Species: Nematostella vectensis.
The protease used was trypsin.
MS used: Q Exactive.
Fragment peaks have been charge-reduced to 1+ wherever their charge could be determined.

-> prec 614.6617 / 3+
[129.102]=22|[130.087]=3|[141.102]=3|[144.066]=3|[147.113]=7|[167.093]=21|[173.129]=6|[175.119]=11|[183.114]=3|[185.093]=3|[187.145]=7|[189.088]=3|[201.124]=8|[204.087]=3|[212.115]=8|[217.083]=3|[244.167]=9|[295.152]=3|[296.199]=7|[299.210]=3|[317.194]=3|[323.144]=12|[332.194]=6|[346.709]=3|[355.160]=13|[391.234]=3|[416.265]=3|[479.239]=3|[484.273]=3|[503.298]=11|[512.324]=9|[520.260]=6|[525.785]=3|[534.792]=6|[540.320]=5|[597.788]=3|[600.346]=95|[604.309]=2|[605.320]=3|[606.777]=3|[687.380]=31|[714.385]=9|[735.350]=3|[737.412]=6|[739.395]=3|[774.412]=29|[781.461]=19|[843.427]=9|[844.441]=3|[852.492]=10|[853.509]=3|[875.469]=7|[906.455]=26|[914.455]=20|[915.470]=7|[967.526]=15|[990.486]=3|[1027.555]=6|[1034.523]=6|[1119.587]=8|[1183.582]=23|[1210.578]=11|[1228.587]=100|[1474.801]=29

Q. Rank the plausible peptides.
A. KAVNVTPAADTSSPSVAAR
P(correct): 99%

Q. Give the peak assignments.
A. 600.346: y6+; 687.380: y7+; 774.412: y8+; 781.461: b8+; 967.526: b10+; 355.160: PAAD internal; 175.119: y1+; 503.298: y5+; 852.492: b9+; 512.324: b5+; 875.469: y9+; 534.792: b11++; 391.234: b8++; 990.486: y10+; 183.114: b2-NH3+; 299.210: b3+; 525.785: b11-H2O++; 346.709: b7-H2O++; 484.273: b10++; 416.265: y4+; 317.194: y3+; 141.102: b3-H2O++